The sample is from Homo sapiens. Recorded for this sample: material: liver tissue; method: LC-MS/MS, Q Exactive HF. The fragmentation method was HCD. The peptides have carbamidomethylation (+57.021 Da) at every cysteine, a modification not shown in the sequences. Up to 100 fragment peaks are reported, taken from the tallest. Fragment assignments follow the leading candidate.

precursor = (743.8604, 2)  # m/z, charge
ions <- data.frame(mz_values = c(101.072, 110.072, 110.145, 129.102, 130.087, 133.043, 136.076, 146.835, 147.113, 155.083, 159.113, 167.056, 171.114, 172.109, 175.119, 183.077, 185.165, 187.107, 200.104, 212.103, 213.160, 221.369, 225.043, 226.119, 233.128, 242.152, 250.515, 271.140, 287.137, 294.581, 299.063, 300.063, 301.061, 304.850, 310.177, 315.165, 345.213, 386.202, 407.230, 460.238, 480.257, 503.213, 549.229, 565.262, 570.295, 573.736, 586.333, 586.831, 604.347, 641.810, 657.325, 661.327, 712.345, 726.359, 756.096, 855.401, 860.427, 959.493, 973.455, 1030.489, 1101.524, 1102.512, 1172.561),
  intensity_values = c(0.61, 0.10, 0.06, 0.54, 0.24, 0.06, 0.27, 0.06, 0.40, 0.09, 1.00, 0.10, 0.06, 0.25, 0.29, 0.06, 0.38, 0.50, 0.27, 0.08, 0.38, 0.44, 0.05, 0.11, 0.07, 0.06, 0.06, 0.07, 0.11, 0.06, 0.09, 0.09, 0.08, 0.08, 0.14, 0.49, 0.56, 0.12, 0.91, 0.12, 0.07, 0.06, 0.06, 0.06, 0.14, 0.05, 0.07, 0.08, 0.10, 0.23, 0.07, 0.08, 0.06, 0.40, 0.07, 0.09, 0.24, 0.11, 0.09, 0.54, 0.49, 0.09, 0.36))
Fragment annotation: imm. Q 101.072 | y1-H2O 129.102 | y1-NH3 130.087 | imm. Y 136.076 | y1 147.113 | a2 159.113 | int. QA-CO 172.109 | b2 187.107 | int. QA 200.104 | int. QAA 271.140 | int. GTQ 287.137 | y2 310.177 | b3 315.165 | b4 386.202 | y3 407.230 | y4 570.295 | y12-H2O^2 641.810 | y5 657.325 | y8 973.455 | y9 1030.489 | y10 1101.524 | y11 1172.561
What it could be:
1. SVQAAGTQSSYPYK (high)
Chemical formula: C65H99N17O23 | Monoisotopic mass: 1485.7100 Da | Intensity explained: 60% | Cleavages seen: 10 of 13 | Protein match: Ribokinase (RBKS, Q9H477)